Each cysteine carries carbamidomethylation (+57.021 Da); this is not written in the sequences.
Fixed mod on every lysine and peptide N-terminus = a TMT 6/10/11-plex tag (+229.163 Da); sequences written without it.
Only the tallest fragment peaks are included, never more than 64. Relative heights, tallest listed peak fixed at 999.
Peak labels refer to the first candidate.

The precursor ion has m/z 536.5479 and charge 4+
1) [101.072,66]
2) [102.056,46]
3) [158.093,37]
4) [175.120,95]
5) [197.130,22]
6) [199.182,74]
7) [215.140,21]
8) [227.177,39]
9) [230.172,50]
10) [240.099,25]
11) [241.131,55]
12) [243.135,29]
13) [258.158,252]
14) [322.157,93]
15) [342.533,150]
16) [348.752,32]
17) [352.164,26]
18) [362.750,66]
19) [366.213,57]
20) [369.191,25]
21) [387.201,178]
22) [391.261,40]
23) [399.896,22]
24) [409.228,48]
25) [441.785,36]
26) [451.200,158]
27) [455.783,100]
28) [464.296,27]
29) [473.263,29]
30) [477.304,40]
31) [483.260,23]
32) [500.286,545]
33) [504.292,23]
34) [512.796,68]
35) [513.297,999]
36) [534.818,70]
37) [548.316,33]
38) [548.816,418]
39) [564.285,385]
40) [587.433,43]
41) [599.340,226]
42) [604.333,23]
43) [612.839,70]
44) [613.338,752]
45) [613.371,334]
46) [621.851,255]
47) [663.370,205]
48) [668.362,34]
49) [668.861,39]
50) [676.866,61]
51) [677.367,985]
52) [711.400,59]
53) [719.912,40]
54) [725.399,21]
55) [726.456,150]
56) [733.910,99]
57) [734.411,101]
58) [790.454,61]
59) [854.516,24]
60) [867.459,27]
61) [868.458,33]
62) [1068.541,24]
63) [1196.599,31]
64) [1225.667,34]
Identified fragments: {"y1+": 175.120, "y2+": 322.157, "y3+": 451.200, "y4+": 564.285, "y5+": 677.367, "y6+": 790.454, "b1+": 587.433, "b2++": 362.750, "b3++": 391.261, "b4++": 455.783, "b5++": 513.297, "b5+++": 342.533, "b6++": 548.816, "b6+++": 366.213, "b7+": 1225.667, "b7++": 613.338, "b7+++": 409.228, "b9++": 733.910, "y1-NH3+": 158.093, "y2-CH4SO+": 258.158, "y3-CH4SO+": 387.201, "y4-CH4SO+": 500.286, "y5-CH4SO+": 613.371, "y6-CH4SO+": 726.456, "y7-CH4SO+": 854.516, "b5-H2O++": 504.292, "b7-H2O++": 604.333, "b8-H2O++": 668.362, "b9-NH3++": 725.399, "int. LI-CO": 199.182, "int. LE-CO": 215.140, "int. LI": 227.177, "int. LE": 243.135, "imm. Q": 101.072, "imm. E": 102.056, "tag ion": 230.172, "b8-H2O++ 13C": 668.861, "b9++ 13C": 734.411}
Best candidate: KHGEDAEQLILEM(ox)R (99%)
PTMs: oxidation on M13; Chemical formula: C86[13C]8H157N23[15N]2O29S; Theoretical neutral mass: 2142.1509 Da; Precursor error: +5.4 ppm; Share of listed intensity explained: 81%; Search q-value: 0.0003; Source protein: Serine--tRNA ligase (serS, B8FXX3); Location: 63-76; Organism: Desulfitobacterium hafniense

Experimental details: Material from Desulfitobacterium hafniense DCB-2 was analysed. Sample conditions: strain: DCB-2; material: cells; extract: OFF-Gel peptide fraction; fraction: 03. Peptides were generated by digestion with trypsin. Measured on Orbitrap Fusion Lumos (HCD).